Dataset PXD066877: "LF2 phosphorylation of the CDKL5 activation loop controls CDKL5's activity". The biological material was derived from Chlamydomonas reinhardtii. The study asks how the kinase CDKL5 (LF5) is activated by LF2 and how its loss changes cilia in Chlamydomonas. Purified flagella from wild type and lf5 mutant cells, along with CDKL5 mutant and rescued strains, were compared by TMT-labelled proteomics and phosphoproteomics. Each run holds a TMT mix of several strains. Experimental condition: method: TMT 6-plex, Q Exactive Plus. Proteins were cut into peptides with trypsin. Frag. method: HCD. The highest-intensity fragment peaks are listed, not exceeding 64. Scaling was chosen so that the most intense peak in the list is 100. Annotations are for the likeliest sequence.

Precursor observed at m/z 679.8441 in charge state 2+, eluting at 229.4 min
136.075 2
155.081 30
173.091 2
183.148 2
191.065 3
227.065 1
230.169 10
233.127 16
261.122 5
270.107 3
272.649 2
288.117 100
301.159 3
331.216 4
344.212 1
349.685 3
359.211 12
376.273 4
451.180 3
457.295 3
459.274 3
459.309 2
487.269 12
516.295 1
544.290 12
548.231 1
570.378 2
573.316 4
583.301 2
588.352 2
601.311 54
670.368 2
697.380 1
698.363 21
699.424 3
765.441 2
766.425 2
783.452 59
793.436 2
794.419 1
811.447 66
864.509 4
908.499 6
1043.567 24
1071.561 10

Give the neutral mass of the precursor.
In daltons, 1357.674, from (m/z − 1.00728) × 2.

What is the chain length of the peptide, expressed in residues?
The peptide has 11 residues.

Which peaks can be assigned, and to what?
- y2, 191.065
- y3, 288.117
- y4, 451.180
- y5, 548.231
- b1, 359.211
- b2, 487.269
- b3, 544.290
- b4, 601.311
- b5, 698.363
- b6, 811.447
- b7, 908.499
- b8, 1071.561
- y3-H2O, 270.107
- b4-H2O, 583.301
- b6-H2O, 793.436
- b6-NH3, 794.419
- a1, 331.216
- a2, 459.274
- a3, 516.295
- a4, 573.316
- a5, 670.368
- a6, 783.452
- a8, 1043.567
- int(GP), 155.081
- int(PY-CO), 233.127
- int(PY), 261.122
- immonium Y, 136.075
- cleaved tag, 230.169

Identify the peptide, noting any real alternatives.
* (+229.16)-EQGGPLPYPGD (0.99)

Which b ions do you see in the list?
b1, b2, b3, b4, b5, b6, b7 and b8.

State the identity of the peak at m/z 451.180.
m/z 451.180 is labelled y4, which refers to the last 4 residues (YPGD), charge 1+.

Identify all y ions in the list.
y2, y3, y4 and y5.

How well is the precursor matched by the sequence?
Theoretical m/z 679.8431; mass error +1.4 ppm.